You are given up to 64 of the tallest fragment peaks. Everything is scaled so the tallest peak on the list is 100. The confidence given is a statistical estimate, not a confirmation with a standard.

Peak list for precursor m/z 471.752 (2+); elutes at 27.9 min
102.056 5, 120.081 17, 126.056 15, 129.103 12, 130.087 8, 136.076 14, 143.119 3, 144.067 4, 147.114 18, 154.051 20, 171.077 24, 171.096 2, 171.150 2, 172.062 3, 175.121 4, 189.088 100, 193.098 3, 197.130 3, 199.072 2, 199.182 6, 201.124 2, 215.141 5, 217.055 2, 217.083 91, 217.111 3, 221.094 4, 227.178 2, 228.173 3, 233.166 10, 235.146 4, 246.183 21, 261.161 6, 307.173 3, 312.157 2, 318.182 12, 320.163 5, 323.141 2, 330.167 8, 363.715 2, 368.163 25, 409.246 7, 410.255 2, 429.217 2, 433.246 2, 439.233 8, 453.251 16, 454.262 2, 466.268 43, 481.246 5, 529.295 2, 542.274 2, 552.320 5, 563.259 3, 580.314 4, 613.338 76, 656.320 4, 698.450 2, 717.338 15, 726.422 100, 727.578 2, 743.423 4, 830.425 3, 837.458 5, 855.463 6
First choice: SELFGYVK (0.99)
Modified residues: none
Matched intensity: 77%
Bond coverage: 7 of 7
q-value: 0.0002
Protein match: Sigma-54-dependent Fis family transcriptional regulator (C3Y92_00805, A0A4P6HGH8)
Stretches of unproven order: none
Identified fragments: 726.422: y(6), 189.088: a(2), 217.083: b(2), 613.338: y(5), 466.268: y(4), 368.163: FGY internal, 246.183: y(2), 147.114: y(1), 120.081: immonium F, 136.076: immonium Y, 129.103: y(1)-H2O, 318.182: LFG internal, 233.166: LF-CO internal, 330.167: b(3), 130.087: y(1)-NH3, 409.246: y(3), 261.161: LF internal, 855.463: y(7), 837.458: y(7)-H2O, 481.246: LFGY internal, 320.163: GYV internal, 102.056: immonium E, 221.094: GY internal, 228.173: y(2)-H2O, 307.173: y(5)++, 193.098: GY-CO internal, 199.072: b(2)-H2O, 312.157: b(3)-H2O, 363.715: y(6)++

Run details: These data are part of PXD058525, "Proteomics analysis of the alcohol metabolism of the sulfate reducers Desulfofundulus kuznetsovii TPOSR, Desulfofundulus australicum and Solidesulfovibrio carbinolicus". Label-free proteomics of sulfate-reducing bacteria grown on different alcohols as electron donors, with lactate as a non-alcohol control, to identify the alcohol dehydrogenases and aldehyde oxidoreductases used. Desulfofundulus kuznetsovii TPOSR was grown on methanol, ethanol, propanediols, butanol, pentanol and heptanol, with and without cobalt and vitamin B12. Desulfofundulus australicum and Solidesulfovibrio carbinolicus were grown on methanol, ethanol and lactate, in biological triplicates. The sample: material: cells; genotype: wild type; treatment: electron donor: methanol; dose: 20 mM; medium: sulfate basal medium with cobalt and vitamin B12; time: mid-exponential phase. The protease here was trypsin. Spectra were acquired by HCD fragmentation; the instrument was Orbitrap Exploris 480.